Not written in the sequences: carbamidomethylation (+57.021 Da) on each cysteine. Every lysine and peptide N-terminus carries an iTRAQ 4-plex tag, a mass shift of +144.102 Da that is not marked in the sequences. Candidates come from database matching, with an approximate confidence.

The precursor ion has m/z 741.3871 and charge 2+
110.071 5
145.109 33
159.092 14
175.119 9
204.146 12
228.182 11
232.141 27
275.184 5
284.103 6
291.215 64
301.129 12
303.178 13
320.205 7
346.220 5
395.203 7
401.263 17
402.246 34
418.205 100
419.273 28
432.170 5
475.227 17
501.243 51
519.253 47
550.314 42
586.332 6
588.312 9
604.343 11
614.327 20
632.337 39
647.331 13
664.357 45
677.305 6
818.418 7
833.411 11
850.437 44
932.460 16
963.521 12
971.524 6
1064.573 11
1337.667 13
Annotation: 291.215 is y1 +K, 419.273 is y2 +Q, 550.314 is y3 +M, 664.357 is y4 +N, 850.437 is y5 +W, 963.521 is y6 +L, 1064.573 is y7 +T, 232.141 is b1 +S, 303.178 is b2 +A, 418.205 is b3 +D, 519.253 is b4 +T, 632.337 is b5 +L, 818.418 is b6 +W, 932.460 is b7 +N, 401.263 is y2-H2O, 402.246 is y2-NH3, 647.331 is y4-NH3, 833.411 is y5-NH3, 501.243 is b4-H2O, 614.327 is b5-H2O, 204.146 is a1, 275.184 is a2, 604.343 is a5, 301.129 is internal-WN, 432.170 is internal-WNM, 159.092 is imm W, 145.109 is whole tag
ID: SADTLWNMQK - very strong, 99%
PTMs: only the fixed ones | Formula: C59[13C]6H104N16[15N]2O19S | Theoretical neutral mass: 1480.7588 Da | Intensity explained: 87% | Protein match: L-lactate dehydrogenase C chain (Ldhc, P00342) | Taxon: Mus musculus | Precursor neutral mass: 1480.760 Da | Order not fixed by the main ion series: none

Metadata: Sample from Mus musculus. Sample details: material: sperm; itraq mix: Cmtm4 knockout and wild type. Digestion was done with trypsin. MS/MS acquired on Q Exactive.